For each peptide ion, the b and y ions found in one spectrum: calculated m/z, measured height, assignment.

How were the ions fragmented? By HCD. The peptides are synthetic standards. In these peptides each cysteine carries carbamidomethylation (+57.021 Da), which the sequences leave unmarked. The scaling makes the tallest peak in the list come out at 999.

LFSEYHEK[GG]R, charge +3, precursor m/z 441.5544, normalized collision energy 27
175.119	30	y1+
261.160	50	b2+
342.183	110	y4++
417.257	90	y2+
423.714	210	y5++
488.236	70	y6++
531.752	999	y7++
546.299	140	y3+
605.286	699	y8++
683.358	160	y4+
846.422	100	y5+
975.464	20	y6+
1062.496	10	y7+

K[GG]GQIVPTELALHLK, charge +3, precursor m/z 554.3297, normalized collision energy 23
147.113	30	y1+
260.197	20	y2+
271.158	20	b4++
320.692	170	b5++
347.734	30	y6++
369.219	30	b6++
397.256	30	y3+
419.743	40	b7++
428.225	60	b3+
484.264	60	b8++
510.340	80	y4+
511.306	999	y9++
541.309	689	b4+
560.840	50	y10++
576.325	30	b10++
581.377	190	y5+
640.378	769	b5+
694.461	150	y6+
701.396	70	b12++
757.938	40	b13++
823.504	120	y7+
838.478	30	b7+
924.551	90	y8+
967.521	90	b8+
1021.604	729	y9+

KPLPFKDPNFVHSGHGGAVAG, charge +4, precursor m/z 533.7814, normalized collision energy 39
147.076	999	y2+
226.155	295	b2+
339.239	590	b3+
413.745	79	b7++
431.225	45	y6+
436.292	45	b4+
462.271	45	b8++
517.255	170	y16+++
519.293	114	b9++
567.967	114	b15+++
583.360	159	b5+
586.974	238	b16+++
592.827	136	b10++
605.981	750	b17+++
629.660	136	b18+++
642.361	79	b11++
711.331	45	y15++
754.406	45	b13++
775.379	159	y16++
782.917	57	b14++
826.482	329	b7+
908.468	148	b17++
943.987	136	b18++

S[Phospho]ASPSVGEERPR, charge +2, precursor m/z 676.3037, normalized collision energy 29
175.119	20	y1+
239.043	10	b2+
272.172	90	y2+
326.075	20	b3+
372.193	60	y6++
421.728	30	y7++
428.273	100	y3+
465.244	30	y8++
513.770	999	y9++
557.286	559	y10++
592.805	659	y11++
686.358	20	y5+
743.379	120	y6+
842.448	20	y7+
929.480	10	y8+
1026.533	40	y9+
1080.436	30	b10+

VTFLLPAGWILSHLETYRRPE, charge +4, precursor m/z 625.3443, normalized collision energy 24
201.123	170	b2+
348.192	30	b3+
461.276	50	b4+
574.360	60	b5+
609.988	20	y15+++
642.339	999	y16+++
644.326	30	y10++
680.034	480	y17+++
700.868	30	y11++
717.729	120	y18+++
718.408	70	b13++
757.410	30	y12++
766.751	310	y19+++
800.434	60	y20+++
878.960	30	y14++
914.479	20	y15++
963.005	230	y16++
1019.547	40	y17++

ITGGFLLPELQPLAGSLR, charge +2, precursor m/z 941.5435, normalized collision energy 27
432.257	20	y4+
476.250	110	b5+
589.334	210	b6+
590.838	40	y11++
647.380	30	y12++
702.419	120	b7+
713.430	100	y7+
841.489	50	y8+
954.573	30	y9+
1083.616	20	y10+
1169.656	20	b11+
1180.668	999	y11+
1293.753	160	y12+
1406.837	70	y13+

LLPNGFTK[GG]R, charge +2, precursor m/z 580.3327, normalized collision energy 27
175.119	30	y1+
227.175	90	b2+
417.257	20	y2+
467.249	999	y7++
518.305	30	y3+
523.791	50	y8++
665.373	20	y4+
722.394	80	y5+
836.437	60	y6+
933.490	220	y7+

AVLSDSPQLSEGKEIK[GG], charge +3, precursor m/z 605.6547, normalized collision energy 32
171.113	999	b2+
261.156	789	y1+
284.197	160	b3+
371.229	110	b4+
374.240	330	y2+
621.838	799	y10++
631.377	70	y4+
665.354	190	y11++
688.399	460	y5+
766.384	170	y13++
798.399	100	b8+
817.441	270	y6+
822.926	140	y14++
904.473	969	y7+
1017.557	529	y8+
1145.616	90	y9+
1242.669	290	y10+

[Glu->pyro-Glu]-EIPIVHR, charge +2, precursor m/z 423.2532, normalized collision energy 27
175.119	50	y1+
225.123	10	b2+
311.195	999	y5++
312.178	150	y2+
322.176	70	b3+
411.246	300	y3+
435.260	30	b4+
524.330	100	y4+
621.383	140	y5+

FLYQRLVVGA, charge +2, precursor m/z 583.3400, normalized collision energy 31
147.076	240	y2+
246.145	150	y3+
261.160	220	b2+
345.213	10	y4+
354.695	70	b5++
411.237	100	b6++
424.223	10	b3+
460.771	30	b7++
614.398	80	y6+
708.383	120	b5+
742.457	200	y7+
821.467	210	b6+
905.520	999	y8+
920.535	549	b7+
1018.604	120	y9+
1019.604	240	b8+
1076.625	20	b9+

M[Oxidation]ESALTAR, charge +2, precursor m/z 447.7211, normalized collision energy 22
175.119	210	y1+
246.156	120	y2+
277.085	500	b2+
347.204	290	y3+
364.117	110	b3+
435.154	60	b4+
460.288	230	y4+
531.325	270	y5+
618.357	999	y6+
720.323	50	b7+
747.400	120	y7+

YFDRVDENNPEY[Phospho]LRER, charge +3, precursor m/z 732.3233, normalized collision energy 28
175.119	170	y1+
287.177	170	y4++
304.162	30	y2+
311.139	30	b2+
408.692	250	y5++
473.213	130	y6++
520.228	40	b8++
521.740	999	y7++
577.249	120	b9++
578.761	200	y8++
582.267	40	b4+
635.782	190	y9++
700.304	440	y10++
796.362	350	b6+
807.351	70	y12++
816.376	300	y5+
925.405	160	b7+
942.915	30	y14++
945.419	110	y6+
946.404	70	b14++
1010.925	70	b15++
1039.448	280	b8+
1042.472	519	y7+
1153.491	500	b9+

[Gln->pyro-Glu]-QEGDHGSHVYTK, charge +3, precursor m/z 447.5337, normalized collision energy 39
147.113	759	y1+
241.082	509	b2+
248.160	999	y2+
411.224	470	y3+
416.154	509	b8++
464.735	160	y8++
510.292	220	y4+
550.189	380	b5+
607.211	400	b6+
694.243	609	b7+
791.405	130	y7+
831.302	659	b8+

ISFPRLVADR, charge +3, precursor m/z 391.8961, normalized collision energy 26
175.119	60	y1+
201.123	30	b2+
413.748	120	y7++
487.283	270	y8++
530.799	999	y9++
573.336	10	y5+